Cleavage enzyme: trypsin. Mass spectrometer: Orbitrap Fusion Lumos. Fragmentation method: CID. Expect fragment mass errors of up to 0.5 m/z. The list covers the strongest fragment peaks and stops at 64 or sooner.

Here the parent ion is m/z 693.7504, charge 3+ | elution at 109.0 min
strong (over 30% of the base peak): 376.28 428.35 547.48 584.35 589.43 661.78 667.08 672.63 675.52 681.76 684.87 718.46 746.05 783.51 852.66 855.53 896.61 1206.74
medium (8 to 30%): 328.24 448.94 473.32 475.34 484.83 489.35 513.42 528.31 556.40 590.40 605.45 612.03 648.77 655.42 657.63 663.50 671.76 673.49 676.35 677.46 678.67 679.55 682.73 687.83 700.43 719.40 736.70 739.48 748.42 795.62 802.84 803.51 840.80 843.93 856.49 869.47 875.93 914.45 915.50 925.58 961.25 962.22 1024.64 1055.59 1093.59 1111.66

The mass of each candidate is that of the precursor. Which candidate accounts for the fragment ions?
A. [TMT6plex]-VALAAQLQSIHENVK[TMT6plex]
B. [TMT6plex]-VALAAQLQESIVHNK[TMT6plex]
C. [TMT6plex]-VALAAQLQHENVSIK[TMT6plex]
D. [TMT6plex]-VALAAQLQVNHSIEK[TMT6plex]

Result: A, [TMT6plex]-VALAAQLQSIHENVK[TMT6plex].

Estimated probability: 0.99
Annotated peaks:
376.28,y1
428.35,y5++
448.94,b7++
475.34,y2
484.83,y6++
513.42,b3
528.31,y7++
547.48,b9-H2O++
556.40,b9++ or a4
584.35,b4 or y14+++
589.43,y3
590.40,y3 13C
648.77,y9++
655.42,b5
672.63,b11-H2O++
681.76,b11++
687.83,p-H2O+++
700.43,y4-H2O
718.46,y4
719.40,y4 13C
746.05,b12++
748.42,y11++
783.51,b6
840.80,y13++
852.66,b14++
855.53,y5
856.49,y5 13C
875.93,y14++
896.61,b7
1024.64,b8
1055.59,y7
1111.66,b9